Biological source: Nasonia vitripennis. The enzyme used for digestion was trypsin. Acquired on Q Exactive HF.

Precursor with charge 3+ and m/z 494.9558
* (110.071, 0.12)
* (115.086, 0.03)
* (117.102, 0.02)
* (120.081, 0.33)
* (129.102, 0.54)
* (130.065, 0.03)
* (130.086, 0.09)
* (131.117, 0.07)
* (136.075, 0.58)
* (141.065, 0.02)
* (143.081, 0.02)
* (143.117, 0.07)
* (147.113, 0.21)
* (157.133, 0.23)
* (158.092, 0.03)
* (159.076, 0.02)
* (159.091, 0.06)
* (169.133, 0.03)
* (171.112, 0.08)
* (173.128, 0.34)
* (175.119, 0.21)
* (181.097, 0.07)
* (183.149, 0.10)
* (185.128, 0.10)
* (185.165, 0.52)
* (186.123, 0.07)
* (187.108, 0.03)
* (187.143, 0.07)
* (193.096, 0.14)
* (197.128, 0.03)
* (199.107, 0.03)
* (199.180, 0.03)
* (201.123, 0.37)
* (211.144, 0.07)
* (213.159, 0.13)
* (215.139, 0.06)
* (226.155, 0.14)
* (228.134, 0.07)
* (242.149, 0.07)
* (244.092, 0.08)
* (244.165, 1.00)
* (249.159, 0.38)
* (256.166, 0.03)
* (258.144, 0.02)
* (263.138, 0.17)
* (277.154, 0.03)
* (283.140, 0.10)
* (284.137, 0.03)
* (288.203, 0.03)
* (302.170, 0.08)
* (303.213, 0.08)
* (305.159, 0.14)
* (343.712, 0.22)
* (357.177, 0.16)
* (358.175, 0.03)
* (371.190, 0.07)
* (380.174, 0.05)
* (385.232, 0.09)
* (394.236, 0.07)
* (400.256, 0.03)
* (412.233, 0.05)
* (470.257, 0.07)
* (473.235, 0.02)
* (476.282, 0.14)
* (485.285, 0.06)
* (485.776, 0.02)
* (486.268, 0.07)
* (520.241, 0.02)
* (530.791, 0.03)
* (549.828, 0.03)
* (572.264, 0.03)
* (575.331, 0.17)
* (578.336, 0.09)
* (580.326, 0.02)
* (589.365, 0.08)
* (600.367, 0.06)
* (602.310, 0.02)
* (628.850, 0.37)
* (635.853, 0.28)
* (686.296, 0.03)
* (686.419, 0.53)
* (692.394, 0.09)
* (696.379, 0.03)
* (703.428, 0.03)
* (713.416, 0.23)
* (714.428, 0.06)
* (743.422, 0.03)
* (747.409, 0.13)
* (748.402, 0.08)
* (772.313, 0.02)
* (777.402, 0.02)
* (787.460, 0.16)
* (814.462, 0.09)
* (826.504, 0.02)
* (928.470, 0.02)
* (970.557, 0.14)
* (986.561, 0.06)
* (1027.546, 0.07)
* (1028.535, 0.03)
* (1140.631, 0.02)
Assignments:
y1 +K: 147.11
y2 +P: 244.17
y4 +GV: 400.26
y6 +SL: 600.37
y8 +DV: 814.46
y10 +GV: 970.56
y10 2+: 485.78
y11 2+ +K: 549.83
y12 2+ +G: 578.34
y13 2+ +D: 635.85
y14 2+ +L: 692.39
b2 +VL: 213.16
b12: 1140.63
y1-H2O: 129.10
y1-NH3: 130.09
y2-H2O: 226.16
b6-NH3 2+: 277.15
a2: 185.17
int. SLG: 258.14
int. GVDV: 371.19
Proposed peptides: {"VLDGKGVDVSLGVPK": "very high, 99%"}
Mods: none; Molecular formula: C66H115N17O21; Calculated monoisotopic mass: 1481.8453 Da; Explained intensity: 31%; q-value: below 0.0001; Measured neutral mass: 1481.846 Da; Residues the ladder does not order: G6-V7, D8-V9, S10-L11